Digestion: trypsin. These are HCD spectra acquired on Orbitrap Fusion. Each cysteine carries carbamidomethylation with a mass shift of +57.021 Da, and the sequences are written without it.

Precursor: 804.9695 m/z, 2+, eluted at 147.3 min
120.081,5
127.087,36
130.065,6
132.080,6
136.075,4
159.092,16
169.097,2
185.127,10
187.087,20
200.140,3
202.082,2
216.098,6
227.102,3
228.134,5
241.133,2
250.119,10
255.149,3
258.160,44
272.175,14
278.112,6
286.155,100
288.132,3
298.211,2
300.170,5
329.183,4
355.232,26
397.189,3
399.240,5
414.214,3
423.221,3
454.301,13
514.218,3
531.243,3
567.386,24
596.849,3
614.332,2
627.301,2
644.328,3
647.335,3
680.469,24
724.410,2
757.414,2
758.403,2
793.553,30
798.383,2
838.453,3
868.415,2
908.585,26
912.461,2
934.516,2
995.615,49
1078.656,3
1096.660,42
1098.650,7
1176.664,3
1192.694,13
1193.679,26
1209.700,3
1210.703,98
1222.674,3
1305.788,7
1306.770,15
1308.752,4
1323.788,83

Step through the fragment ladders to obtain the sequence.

Precursor record: m/z 804.9695 | charge 2+ | neutral mass 1607.924 Da.

The y-ion series, read from the C-terminus, with a start of 19.018 (water plus a proton):
y1 185.127: +166.109 = R(+10.01)
y2 298.211: +113.084 = L/I
y3 355.232: +57.021 = G
y4 454.301: +99.069 = V
y5 567.386: +113.085 = L/I
y6 680.469: +113.083 = L/I
y7 793.553: +113.084 = L/I
y8 908.585: +115.032 = D
y9 995.615: +87.030 = S
y10 1096.660: +101.045 = T
y11 1210.703: +114.043 = N
y12 1323.788: +113.085 = L/I
From: last y ion; to: whole peptide (MH+); difference: 285.14 = maybe E + R, or V + W; order not shown

Take a proton (1.007) as the start and read the b series from the N-terminus:
b2 286.155: +285.148 = maybe E + R, or V + W; order not shown
b3 399.240: +113.085 = L/I
b5 614.332: +215.092 = maybe N + T, or Q + S; order not shown

Partial sequence: [285.148 Da]LNTSDLLLVGLR[Label:13C(6)15N(4)]. Each L may be isoleucine.

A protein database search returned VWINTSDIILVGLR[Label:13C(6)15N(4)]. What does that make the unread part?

Gap 285.148 -> VW (285.148)
Peptide mass: 1607.927 Da (calculated).

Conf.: 99%
Peak labels:
159.092 imm. W
185.127 y1
200.140 internal-IN-28
216.098 internal-NT
228.134 internal-IN
258.160 a2
272.175 internal-WI-28
286.155 b2
298.211 y2
300.170 internal-WI
329.183 internal-INT
355.232 y3
399.240 b3
414.214 internal-WIN
454.301 y4
567.386 y5
596.849 y11-18^2
614.332 b5
680.469 y6
793.553 y7
798.383 b7-18
908.585 y8
995.615 y9
1078.656 y10-18
1096.660 y10
1192.694 y11-18
1193.679 y11-17
1210.703 y11
1305.788 y12-18
1306.770 y12-17
1323.788 y12